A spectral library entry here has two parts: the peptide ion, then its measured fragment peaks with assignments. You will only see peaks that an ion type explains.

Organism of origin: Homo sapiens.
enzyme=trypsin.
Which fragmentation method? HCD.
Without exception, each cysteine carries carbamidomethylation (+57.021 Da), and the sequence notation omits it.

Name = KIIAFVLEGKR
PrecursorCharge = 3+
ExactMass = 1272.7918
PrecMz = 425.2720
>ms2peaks
120.081/0.382 Imm-F
157.134/0.071 int IA-CO
158.093/0.037 y1-NH3
175.119/0.477 y1
180.622/0.033 y3++
185.129/0.089 int IA
186.123/0.070 int GK
191.118/0.080 int AF-CO
199.181/0.167 int II-CO
214.192/0.043 a2
215.139/0.062 int LE-CO
219.114/0.088 int AF
219.149/0.183 int FV-CO
224.176/0.038 b2-H2O
225.160/0.074 b2-NH3
227.176/0.090 int II
236.138/0.095 y4-H2O++
243.134/0.045 int LE
247.145/0.065 int FV
298.213/0.056 int IIA
301.685/0.111 y5++
303.214/0.037 y2
318.182/0.065 int AFV
332.197/0.151 int IAF
337.260/0.062 b3-H2O
338.243/0.058 b3-NH3
343.209/0.069 y3-NH3
351.219/0.046 y6++
355.271/0.034 b3
360.236/0.756 y3
409.281/0.128 b4-NH3
431.266/0.085 int IAFV
460.273/0.060 y8++
471.268/0.147 y4-H2O
489.279/0.811 y4
516.815/0.037 y9++
545.383/0.092 a5
556.351/0.109 b5-NH3
573.377/0.295 b5
585.338/0.051 y5-NH3
602.363/1.000 y5
644.450/0.060 a6
655.420/0.045 b6-NH3
672.445/0.183 b6
701.432/0.241 y6
848.500/0.150 y7
919.538/0.196 y8
Estimated confidence: secure

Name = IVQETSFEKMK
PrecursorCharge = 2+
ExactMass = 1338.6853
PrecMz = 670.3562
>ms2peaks
129.104/0.275 y1-H2O
130.088/0.071 y1-NH3
147.114/0.111 y1
185.167/1.000 a2
213.162/0.277 b2
228.135/0.068 int VQ
240.101/0.052 int QE-H2O
258.112/0.065 int QE
278.155/0.068 y2
341.221/0.173 b3
357.183/0.051 int VQE
406.254/0.235 y3
535.297/0.100 y4
555.277/0.449 y9-H2O++
555.770/0.605 y9-NH3++
682.367/0.073 y5
769.395/0.320 y6
870.440/0.395 y7
999.491/0.599 y8
1109.533/0.078 y9-H2O
1110.523/0.509 y9-NH3
1127.552/0.525 y9
Estimated confidence: secure